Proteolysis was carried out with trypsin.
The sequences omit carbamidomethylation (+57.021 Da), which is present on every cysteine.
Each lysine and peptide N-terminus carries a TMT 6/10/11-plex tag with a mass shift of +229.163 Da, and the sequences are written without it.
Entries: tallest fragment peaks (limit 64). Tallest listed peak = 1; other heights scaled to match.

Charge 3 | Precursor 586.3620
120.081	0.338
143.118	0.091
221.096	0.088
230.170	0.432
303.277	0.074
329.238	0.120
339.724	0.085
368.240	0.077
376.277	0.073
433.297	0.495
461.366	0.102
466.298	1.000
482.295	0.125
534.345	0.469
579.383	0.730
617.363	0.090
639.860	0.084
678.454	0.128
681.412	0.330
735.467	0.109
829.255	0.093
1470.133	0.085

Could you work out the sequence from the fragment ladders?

The 3+ precursor ion, m/z 586.3620, has neutral mass 1756.064 Da.

Series: y; read from: C-terminus; start: water plus a proton (19.018):
y1 376.277: +357.259 = K(+229.16)
y2 433.297: +57.020 = G
y3 534.345: +101.048 = T
y4 681.412: +147.067 = F
Mass difference, last y ion to MH+: 1075.66 = unidentified residues

b series | from N-terminus | start H+ (1.007):
b1 329.238: +328.231 = V with the terminal +229.16
b2 466.298: +137.060 = H
b3 579.383: +113.085 = L/I
b4 678.454: +99.071 = V
b5 735.467: +57.013 = G

b 735.467 plus y 681.412 differs from the neutral mass plus two protons by 341.20 = unidentified residues

These singly charged ions give only part of the sequence: VHLVG[gap 341.20]FTGK. Read L as L or I.

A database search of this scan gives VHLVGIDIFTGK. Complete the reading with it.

Gap 341.20 -> IDI (341.195)
Peptide mass: 1756.065 Da (calculated).

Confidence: confident, 99%
Peaks accounted for: 376.277 (y_1), 433.297 (y_2), 534.345 (y_3), 681.412 (y_4), 329.238 (b_1), 466.298 (b_2), 579.383 (b_3), 678.454 (b_4), 339.724 (b_4++), 735.467 (b_5), 368.240 (b_5++), 482.295 (b_7++), 120.081 (immonium F), 230.170 (whole tag)